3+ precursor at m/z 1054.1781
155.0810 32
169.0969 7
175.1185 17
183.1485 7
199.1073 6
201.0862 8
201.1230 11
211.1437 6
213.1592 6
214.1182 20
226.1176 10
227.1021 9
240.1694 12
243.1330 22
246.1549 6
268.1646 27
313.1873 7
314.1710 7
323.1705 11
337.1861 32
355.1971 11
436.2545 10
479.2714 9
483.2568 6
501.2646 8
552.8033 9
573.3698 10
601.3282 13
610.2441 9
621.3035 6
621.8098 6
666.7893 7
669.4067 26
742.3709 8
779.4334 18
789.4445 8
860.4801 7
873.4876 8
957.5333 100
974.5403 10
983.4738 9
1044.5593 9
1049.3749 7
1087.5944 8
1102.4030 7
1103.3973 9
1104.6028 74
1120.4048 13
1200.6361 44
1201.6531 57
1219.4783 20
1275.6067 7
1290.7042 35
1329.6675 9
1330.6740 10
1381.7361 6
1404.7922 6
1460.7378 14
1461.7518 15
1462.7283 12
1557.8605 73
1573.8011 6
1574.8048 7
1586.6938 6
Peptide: DSSGDWDNTAAVIEAAPGLSVFPASETLLAR
Estimated confidence: fairly confident, 90%
Mods: none
Calculated mass: 3159.5360 Da
Explained intensity: 57%
Cleavages seen: 12 of 30
Protein match: Dihydrodipicolinate synthase family protein (SPO1701, Q5LSR5)
Protein's organism: Ruegeria pomeroyi
Peak assignments:
155.0810 32 internal-PG
169.0969 7 internal-AP
175.1185 17 y(1)+
183.1485 7 unknown
199.1073 6 unknown
201.0862 8 internal-EA
201.1230 11 internal-LS
211.1437 6 unknown
213.1592 6 internal-VI
214.1182 20 unknown
226.1176 10 internal-APG
227.1021 9 unknown
240.1694 12 unknown
243.1330 22 internal-IE
246.1549 6 y(2)+
268.1646 27 internal-PGL
313.1873 7 unknown
314.1710 7 internal-IEA
323.1705 11 unknown
337.1861 32 unknown
355.1971 11 internal-PGLS
436.2545 10 unknown
479.2714 9 y(9)++
483.2568 6 unknown
501.2646 8 unknown
552.8033 9 y(10)++
573.3698 10 y(5)+
601.3282 13 internal-PGLSVF
610.2441 9 unknown
621.3035 6 unknown
621.8098 6 unknown
666.7893 7 unknown
669.4067 26 unknown
742.3709 8 unknown
779.4334 18 y(15)++
789.4445 8 y(7)+
860.4801 7 y(8)+
873.4876 8 unknown
957.5333 100 y(9)+
974.5403 10 unknown
983.4738 9 unknown
1044.5593 9 unknown
1049.3749 7 b(10)+
1087.5944 8 unknown
1102.4030 7 b(11)-H2O+
1103.3973 9 b(11)-NH3+
1104.6028 74 y(10)+
1120.4048 13 b(11)+
1200.6361 44 unknown
1201.6531 57 unknown
1219.4783 20 b(12)+
1275.6067 7 unknown
1290.7042 35 y(12)+
1329.6675 9 unknown
1330.6740 10 unknown
1381.7361 6 unknown
1404.7922 6 unknown
1460.7378 14 unknown
1461.7518 15 unknown
1462.7283 12 unknown
1557.8605 73 y(15)+
1573.8011 6 unknown
1574.8048 7 unknown
1586.6938 6 unknown

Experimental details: The study covers Alteromonas macleodii and Ruegeria pomeroyi DSS-3. Sample details: strain: DSS-3; material: cells; medium: glucose + acetate. The peptides come from proteins digested with trypsin. Spectra from Orbitrap Fusion.